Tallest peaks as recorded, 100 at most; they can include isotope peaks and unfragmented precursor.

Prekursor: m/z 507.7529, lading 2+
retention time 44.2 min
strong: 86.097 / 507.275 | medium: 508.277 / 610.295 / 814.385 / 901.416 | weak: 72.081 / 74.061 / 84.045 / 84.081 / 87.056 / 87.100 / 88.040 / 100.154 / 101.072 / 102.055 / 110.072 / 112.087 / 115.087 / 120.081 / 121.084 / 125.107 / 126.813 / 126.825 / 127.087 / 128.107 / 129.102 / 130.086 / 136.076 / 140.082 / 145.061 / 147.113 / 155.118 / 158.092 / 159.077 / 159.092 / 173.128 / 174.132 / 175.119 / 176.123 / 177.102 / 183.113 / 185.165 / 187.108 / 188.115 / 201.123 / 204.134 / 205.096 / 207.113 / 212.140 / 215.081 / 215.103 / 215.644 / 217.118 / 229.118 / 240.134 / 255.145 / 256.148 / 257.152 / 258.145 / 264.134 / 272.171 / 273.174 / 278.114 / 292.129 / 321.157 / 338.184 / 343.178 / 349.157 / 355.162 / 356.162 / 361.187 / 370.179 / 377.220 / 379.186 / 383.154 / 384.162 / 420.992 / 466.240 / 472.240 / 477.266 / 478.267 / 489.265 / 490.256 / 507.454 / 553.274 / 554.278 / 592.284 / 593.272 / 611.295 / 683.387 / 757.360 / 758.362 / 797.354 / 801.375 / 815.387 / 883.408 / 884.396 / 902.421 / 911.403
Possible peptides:
* ISGFGSQYR: almost certain
PTMs: none; Molecular formula: C45H67N13O14; Calculated mass: 1013.4930 Da; Matched intensity: 41%; Bond coverage: 8 of 8; From protein: Cell adhesion domain protein (PBR_2740, D8DZ27); Precursor neutral mass: 1013.491 Da; Order not fixed by the main ion series: none
Fragment annotation: y1 = 175.119, y2 = 338.184, y3 = 466.240, y4 = 553.274, y5 = 610.295, y6 = 757.360, y6^2+ = 379.186, y7 = 814.385, y8 = 901.416, b2 = 201.123, b3 = 258.145, y1-NH3 = 158.092, y2-NH3 = 321.157, y5-H2O = 592.284, y5-NH3 = 593.272, y6-H2O^2+ = 370.179, y7-NH3 = 797.354, y8-H2O = 883.408, y8-NH3 = 884.396, b2-H2O = 183.113, b3-H2O = 240.134, a2 = 173.128, internal SG = 145.061, internal GF-CO = 177.102, internal GF = 205.096, internal QY-CO = 264.134, internal QY = 292.129, imm Q-NH3 = 84.045, imm L/I = 86.097, imm Q = 101.072, imm R-NH3 = 112.087, imm F = 120.081, imm Y = 136.076, imm L/I 13C = 87.100, imm F 13C = 121.084, a2 13C = 174.132, y1 13C = 176.123, y4 13C = 554.278, y5 13C = 611.295, y6 13C = 758.362, y7 13C = 815.387, y8 13C = 902.421

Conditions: Sample source (organism): Segatella baroniae B14. Experimental condition: strain: B14; material: cells; medium: M2-B. Proteins were subjected to digestion with trypsin. Peptides were fragmented with HCD and the spectra were recorded on Q Exactive HF.